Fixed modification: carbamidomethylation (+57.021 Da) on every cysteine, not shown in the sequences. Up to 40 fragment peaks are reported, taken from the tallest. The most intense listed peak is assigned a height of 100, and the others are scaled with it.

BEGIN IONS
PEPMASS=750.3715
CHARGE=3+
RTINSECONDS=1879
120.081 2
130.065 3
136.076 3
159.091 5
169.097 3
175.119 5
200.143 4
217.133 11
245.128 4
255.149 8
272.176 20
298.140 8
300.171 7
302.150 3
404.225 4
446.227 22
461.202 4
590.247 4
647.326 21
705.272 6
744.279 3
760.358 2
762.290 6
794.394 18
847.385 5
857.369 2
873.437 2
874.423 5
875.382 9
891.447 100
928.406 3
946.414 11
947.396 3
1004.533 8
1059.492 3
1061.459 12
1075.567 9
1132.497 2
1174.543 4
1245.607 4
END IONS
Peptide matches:
- WLPAEYEDGLALPFGWTQR: 99%
PTMs: none
Formula: C107H149N25O29
Theoretical neutral mass: 2248.0953 Da
Precursor error: -1.2 ppm
Backbone bonds with an ion: 9 of 18
Neutral mass: 2248.093 Da
Stretches of unproven order: W1-L2, P3-G9, G15-W16, T17-Q18
Peak labels:
ion	m/z
y1	175.12
y3	404.23
y5	647.33
y6	794.39
y7	891.45
y7(2+)	446.23
y8	1004.53
y9	1075.57
b2	300.17
b9	1061.46
b10	1174.54
y7-18	873.44
y7-17	874.42
a2	272.18
internal-PA	169.10
internal-PF-28	217.13
internal-PF	245.13
internal-PAE	298.14
internal-PFG	302.15
internal-PAEY	461.20
internal-PAEYE	590.25
internal-PAEYED	705.27
F immonium	120.08
Y immonium	136.08
W immonium	159.09

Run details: Protein cleavage by trypsin. Data were collected on Orbitrap Exploris 480.